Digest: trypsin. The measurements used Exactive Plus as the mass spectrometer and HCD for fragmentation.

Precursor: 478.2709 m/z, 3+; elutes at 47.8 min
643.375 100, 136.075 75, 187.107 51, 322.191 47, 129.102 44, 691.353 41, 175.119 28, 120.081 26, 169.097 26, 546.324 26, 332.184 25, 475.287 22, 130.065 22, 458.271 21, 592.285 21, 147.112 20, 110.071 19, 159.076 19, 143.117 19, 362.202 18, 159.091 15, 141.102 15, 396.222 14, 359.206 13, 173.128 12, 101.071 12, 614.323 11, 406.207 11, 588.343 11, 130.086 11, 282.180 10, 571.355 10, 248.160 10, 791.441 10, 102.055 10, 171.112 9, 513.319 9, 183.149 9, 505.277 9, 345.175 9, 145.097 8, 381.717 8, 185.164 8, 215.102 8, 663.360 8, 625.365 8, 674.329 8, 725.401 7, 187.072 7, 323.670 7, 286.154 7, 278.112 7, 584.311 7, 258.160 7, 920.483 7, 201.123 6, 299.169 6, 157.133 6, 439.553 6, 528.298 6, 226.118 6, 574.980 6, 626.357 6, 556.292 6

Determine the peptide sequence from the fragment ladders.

Charge 3+ and m/z 478.2709 put the neutral mass of the precursor at 1431.791 Da.

y series, read from the C-terminus, starting from water plus a proton (19.018):
y1 147.112: +128.094 = K
y2 248.160: +101.048 = T
y3 362.202: +114.042 = N
y4 475.287: +113.085 = L/I
y5 546.324: +71.037 = A
y6 643.375: +97.051 = P
Remainder from the last y ion to MH+: 789.42 = residues left unassigned

b series read N-terminus first; origin at a proton (1.007):
b2 278.112: +277.105 = a gap consistent with N + Y
b3 406.207: +128.095 = K
b4 592.285: +186.078 = W
b5 691.353: +99.068 = V

From b 691.353, y 643.375 and the neutral mass: 99.08 = V

Reading, N- to C-terminus: {277.105}KWVVPALNTK (unresolved stretches are given as masses). L stands for leucine or isoleucine, which have the same mass.

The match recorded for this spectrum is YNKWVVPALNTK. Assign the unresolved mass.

YN weighs 277.106, for the gap of 277.105.
Whole peptide: calculated 1431.787 Da, measured 1431.791.

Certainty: high, 99%
Ions assigned:
147.112 y1
248.160 y2
362.202 y3
475.287 y4
546.324 y5
643.375 y6
322.191 y6++
278.112 b2
406.207 b3
592.285 b4
691.353 b5
129.102 y1-H2O
130.086 y1-NH3
345.175 y3-NH3
625.365 y6-H2O
674.329 b5-NH3
584.311 b10-H2O++
663.360 a5
141.102 int. PA-CO
169.097 int. PA
258.160 int. WV-CO
282.180 int. PAL
286.154 int. WV
299.169 int. ALN
396.222 int. PALN
513.319 int. KWVV
136.075 imm Y
159.091 imm W